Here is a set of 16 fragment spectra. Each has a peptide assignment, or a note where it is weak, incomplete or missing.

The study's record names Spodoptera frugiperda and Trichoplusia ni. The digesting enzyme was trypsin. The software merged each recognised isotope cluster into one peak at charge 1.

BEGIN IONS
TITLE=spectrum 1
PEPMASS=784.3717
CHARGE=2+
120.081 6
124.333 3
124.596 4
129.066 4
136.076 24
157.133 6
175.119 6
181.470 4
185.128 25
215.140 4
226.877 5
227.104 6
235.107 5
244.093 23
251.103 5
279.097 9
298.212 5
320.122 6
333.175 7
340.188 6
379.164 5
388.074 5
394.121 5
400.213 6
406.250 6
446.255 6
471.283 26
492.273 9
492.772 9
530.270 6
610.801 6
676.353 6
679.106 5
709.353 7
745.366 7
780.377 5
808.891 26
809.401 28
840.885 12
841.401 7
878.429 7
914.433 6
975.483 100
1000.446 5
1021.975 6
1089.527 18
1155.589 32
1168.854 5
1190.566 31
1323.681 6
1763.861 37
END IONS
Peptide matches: unassigned

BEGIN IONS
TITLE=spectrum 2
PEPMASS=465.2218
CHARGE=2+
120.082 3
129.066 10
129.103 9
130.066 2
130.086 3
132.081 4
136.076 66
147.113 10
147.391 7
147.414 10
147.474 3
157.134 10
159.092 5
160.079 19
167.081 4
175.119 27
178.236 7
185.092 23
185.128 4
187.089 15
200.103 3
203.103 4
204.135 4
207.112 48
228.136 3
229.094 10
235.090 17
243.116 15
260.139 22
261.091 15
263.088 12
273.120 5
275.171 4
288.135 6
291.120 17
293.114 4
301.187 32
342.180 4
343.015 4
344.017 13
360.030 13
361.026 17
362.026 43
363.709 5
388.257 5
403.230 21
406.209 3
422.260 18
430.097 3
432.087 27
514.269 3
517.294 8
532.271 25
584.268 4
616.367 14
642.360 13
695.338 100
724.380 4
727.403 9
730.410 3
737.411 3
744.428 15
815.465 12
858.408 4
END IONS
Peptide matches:
  AYYELDR, probability 85%
Source protein: Trichohyalin (LOC113497246, A0A7E5VW14)
Order not shown by the fragments: L5-D6
Assignments:
m/z 695.338: y_5+
m/z 136.076: imm. Y
m/z 207.112: a_2+
m/z 175.119: y_1+
m/z 532.271: y_4+
m/z 403.230: y_3+
m/z 273.120: y_2-NH3+
m/z 858.408: y_6+
m/z 514.269: y_4-H2O+

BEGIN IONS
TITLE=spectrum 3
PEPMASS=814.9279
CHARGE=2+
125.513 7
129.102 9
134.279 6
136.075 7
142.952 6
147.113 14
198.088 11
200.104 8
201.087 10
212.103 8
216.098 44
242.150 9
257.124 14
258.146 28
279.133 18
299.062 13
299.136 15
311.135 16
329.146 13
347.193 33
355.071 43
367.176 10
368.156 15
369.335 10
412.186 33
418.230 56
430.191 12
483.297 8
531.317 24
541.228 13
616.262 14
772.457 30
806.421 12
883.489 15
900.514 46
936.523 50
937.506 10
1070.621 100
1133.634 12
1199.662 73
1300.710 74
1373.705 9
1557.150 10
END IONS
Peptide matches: not identified

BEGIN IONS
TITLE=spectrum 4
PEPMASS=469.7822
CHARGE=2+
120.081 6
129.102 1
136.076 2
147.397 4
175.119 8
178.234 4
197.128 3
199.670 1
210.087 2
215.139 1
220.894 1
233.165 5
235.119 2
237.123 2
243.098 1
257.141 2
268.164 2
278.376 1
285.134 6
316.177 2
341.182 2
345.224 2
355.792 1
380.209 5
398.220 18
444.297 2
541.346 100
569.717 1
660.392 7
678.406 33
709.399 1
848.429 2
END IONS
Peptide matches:
  IFHPVAVR, probability 95%
Order not shown by the fragments: I1-F2, A6-V7
Assignments:
m/z 541.346: y_5+
m/z 678.406: y_6+
m/z 398.220: b_3+
m/z 175.119: y_1+
m/z 285.134: FH internal
m/z 120.081: imm. F
m/z 233.165: a_2+
m/z 380.209: b_3-H2O+
m/z 197.128: PV internal
m/z 235.119: HP internal
m/z 257.141: FH-CO internal
m/z 268.164: PVA internal
m/z 444.297: y_4+
m/z 345.224: y_3+

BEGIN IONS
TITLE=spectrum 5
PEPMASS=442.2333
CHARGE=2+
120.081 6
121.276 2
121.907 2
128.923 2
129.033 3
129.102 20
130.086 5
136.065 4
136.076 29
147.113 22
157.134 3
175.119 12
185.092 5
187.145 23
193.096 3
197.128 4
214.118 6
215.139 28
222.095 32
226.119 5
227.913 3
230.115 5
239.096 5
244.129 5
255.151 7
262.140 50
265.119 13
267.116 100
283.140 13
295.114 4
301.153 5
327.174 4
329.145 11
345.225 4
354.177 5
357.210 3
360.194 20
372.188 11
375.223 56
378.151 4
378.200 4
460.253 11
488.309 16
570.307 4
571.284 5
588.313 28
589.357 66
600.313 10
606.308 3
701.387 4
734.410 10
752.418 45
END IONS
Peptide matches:
  MYTILDK, probability 98%
Order not shown by the fragments: none
Assignments:
m/z 267.116: a_2+
m/z 589.357: y_5+
m/z 375.223: y_3+
m/z 262.140: y_2+
m/z 752.418: y_6+
m/z 136.076: imm. Y
m/z 215.139: TI internal
m/z 187.145: TI-CO internal
m/z 147.113: y_1+
m/z 360.194: YTI-H2O internal
m/z 129.102: y_1-H2O+
m/z 488.309: y_4+
m/z 265.119: YT internal
m/z 734.410: y_6-H2O+
m/z 130.086: y_1-NH3+
m/z 244.129: y_2-H2O+
m/z 197.128: TI-H2O internal
m/z 378.200: YTI internal
m/z 295.114: b_2+
m/z 378.151: b_3-H2O+
m/z 357.210: y_3-H2O+

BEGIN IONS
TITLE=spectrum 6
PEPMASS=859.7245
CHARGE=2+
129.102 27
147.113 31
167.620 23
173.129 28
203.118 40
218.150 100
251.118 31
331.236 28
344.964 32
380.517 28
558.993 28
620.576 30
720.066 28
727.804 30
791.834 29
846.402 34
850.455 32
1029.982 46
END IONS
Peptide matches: unidentified

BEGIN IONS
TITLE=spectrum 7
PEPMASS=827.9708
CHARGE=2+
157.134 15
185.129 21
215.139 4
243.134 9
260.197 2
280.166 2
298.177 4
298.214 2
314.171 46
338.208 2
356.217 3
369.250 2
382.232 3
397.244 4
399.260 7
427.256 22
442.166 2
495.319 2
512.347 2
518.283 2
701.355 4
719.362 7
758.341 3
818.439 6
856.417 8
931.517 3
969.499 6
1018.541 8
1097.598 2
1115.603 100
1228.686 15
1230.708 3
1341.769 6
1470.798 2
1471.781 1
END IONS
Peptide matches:
  LAEILEKFQPPEIK, probability 65%
Assignments:
m/z 1115.603: y_9+
m/z 314.171: b_3+
m/z 427.256: b_4+
m/z 185.129: b_2+
m/z 157.134: a_2+
m/z 1228.686: y_10+
m/z 243.134: EI internal
m/z 399.260: a_4+
m/z 1341.769: y_11+
m/z 215.139: EI-CO internal
m/z 356.217: EIL internal
m/z 338.208: EIL-H2O internal
m/z 260.197: y_2+
m/z 1470.798: y_12+
m/z 1097.598: y_9-H2O+

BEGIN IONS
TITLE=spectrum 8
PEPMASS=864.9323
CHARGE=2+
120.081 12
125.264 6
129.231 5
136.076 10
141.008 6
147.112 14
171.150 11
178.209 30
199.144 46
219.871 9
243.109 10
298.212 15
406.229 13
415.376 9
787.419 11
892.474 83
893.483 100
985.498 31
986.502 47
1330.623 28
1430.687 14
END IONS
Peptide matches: none found

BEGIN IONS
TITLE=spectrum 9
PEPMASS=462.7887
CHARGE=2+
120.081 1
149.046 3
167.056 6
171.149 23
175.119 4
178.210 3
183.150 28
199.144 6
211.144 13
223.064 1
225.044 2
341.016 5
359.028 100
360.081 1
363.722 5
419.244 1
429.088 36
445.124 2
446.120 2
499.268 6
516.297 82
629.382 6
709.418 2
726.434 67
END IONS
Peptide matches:
  VVPLPLMR, probability 90%
Order not shown by the fragments: L6-M7
Assignments:
m/z 516.297: y_4+
m/z 726.434: y_6+
m/z 183.150: PL-CO internal
m/z 171.149: a_2+
m/z 211.144: PL internal
m/z 199.144: b_2+
m/z 629.382: y_5+
m/z 499.268: y_4-NH3+
m/z 363.722: y_6++
m/z 175.119: y_1+
m/z 419.244: y_3+

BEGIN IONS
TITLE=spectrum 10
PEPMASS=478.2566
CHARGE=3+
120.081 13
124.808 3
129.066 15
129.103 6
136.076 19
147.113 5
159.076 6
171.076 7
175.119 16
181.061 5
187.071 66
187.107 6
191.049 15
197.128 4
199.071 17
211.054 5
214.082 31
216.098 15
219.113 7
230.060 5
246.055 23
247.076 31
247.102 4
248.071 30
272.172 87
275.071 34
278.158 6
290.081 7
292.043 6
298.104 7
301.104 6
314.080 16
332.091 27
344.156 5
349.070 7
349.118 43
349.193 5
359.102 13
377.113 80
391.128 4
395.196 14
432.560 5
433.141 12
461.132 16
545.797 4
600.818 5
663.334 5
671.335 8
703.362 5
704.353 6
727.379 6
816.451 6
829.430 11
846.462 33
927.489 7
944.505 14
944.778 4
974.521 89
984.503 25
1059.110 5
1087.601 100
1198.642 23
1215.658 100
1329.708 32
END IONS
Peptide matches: no peptide assigned

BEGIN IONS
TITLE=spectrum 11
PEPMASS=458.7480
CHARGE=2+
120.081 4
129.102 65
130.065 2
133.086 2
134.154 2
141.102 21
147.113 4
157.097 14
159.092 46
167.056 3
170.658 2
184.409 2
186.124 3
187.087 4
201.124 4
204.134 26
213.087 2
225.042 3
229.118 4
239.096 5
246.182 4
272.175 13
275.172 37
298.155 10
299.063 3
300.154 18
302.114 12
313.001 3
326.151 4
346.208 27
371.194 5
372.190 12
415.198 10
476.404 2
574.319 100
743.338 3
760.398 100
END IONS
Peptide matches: no reliable match

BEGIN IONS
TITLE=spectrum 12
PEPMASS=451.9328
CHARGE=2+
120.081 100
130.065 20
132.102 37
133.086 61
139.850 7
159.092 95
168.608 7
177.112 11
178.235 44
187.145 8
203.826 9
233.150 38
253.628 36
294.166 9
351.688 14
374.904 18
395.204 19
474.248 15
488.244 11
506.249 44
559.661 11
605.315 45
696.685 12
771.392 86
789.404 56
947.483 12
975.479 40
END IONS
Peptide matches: no confident match

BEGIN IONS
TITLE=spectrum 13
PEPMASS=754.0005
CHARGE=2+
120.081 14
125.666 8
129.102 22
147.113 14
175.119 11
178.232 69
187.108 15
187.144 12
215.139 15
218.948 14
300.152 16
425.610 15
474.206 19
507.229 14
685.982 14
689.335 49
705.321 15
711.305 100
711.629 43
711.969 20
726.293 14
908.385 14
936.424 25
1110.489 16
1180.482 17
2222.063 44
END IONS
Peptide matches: not identified

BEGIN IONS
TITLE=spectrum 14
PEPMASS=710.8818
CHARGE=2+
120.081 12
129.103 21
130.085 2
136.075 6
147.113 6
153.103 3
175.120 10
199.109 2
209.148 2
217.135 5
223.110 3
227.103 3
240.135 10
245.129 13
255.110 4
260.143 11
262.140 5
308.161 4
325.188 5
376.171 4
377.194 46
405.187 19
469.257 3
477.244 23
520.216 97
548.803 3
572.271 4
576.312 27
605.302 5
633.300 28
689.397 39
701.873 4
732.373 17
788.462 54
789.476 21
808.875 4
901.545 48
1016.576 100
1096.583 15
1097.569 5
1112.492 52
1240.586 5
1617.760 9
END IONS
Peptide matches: unassigned

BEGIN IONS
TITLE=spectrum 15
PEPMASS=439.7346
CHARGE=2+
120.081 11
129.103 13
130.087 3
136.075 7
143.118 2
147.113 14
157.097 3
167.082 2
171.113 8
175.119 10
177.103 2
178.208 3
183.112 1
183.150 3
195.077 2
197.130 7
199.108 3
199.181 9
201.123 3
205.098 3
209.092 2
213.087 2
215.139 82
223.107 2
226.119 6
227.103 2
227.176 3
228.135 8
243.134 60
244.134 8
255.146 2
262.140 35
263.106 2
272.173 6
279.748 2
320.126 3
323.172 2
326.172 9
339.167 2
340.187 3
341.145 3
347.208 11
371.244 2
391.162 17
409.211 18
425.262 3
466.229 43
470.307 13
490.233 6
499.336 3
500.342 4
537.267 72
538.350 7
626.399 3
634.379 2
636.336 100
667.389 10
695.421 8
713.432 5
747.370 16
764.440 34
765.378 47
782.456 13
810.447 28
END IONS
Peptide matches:
  LEVAGFDK, probability 99%
Source protein: Barrier-to-autointegration factor-like protein (LOC113501506, A0A7E5WCN4)
Order not shown by the fragments: none
Assignments:
m/z 636.336: y_6+
m/z 215.139: a_2+
m/z 537.267: y_5+
m/z 243.134: b_2+
m/z 765.378: y_7+
m/z 466.229: y_4+
m/z 262.140: y_2+
m/z 409.211: y_3+
m/z 391.162: AGFD internal
m/z 747.370: y_7-H2O+
m/z 147.113: y_1+
m/z 129.103: y_1-H2O+
m/z 120.081: imm. F
m/z 171.113: VA internal
m/z 228.135: VAG internal
m/z 320.126: GFD internal
m/z 130.087: y_1-NH3+
m/z 205.098: GF internal
m/z 177.103: GF-CO internal
m/z 143.118: VA-CO internal

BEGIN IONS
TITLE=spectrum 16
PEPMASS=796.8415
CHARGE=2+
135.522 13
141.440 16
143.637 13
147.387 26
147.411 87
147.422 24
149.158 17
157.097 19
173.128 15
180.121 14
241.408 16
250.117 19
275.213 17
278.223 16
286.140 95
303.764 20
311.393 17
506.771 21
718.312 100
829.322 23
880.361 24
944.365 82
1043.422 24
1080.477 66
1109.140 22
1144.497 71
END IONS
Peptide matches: no reliable match